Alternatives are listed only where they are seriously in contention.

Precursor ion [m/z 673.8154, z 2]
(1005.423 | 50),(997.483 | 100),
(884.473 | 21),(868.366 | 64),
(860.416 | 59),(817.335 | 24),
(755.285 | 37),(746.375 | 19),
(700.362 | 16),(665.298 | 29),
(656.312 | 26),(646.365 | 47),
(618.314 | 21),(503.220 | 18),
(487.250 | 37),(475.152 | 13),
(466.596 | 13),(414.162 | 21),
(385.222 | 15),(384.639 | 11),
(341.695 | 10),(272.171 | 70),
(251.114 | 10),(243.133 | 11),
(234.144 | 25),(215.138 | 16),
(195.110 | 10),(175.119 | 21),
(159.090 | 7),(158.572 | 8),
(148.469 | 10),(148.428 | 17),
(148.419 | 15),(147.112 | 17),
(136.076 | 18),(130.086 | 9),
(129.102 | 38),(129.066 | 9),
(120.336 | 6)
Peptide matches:
1. WYHNQSENLR (0.99)
Mods: none | Elemental formula: C59H83N19O18 | Calculated mass: 1345.6163 Da | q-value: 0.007 | Order taken from the database: W1-Y2, S6-L9
Annotated peaks: 997.483 is y8 | 860.416 is y7 | 665.298 is precursor-NH3++ | 175.119 is y1 | 618.314 is y5 | 746.375 is y6 | 136.076 is immonium Y | 385.222 is y3-NH3 | 159.090 is immonium W

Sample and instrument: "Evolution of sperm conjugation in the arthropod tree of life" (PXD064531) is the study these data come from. Recorded for this sample: organism: Cuerna striata; material: spermatostyles (pooled from several males); extract: SDS-PAGE gel slice, in-gel tryptic digest; fraction: gel slice 3. Enzyme used for proteolysis: trypsin. Tandem mass spectra were obtained on Orbitrap Fusion Lumos.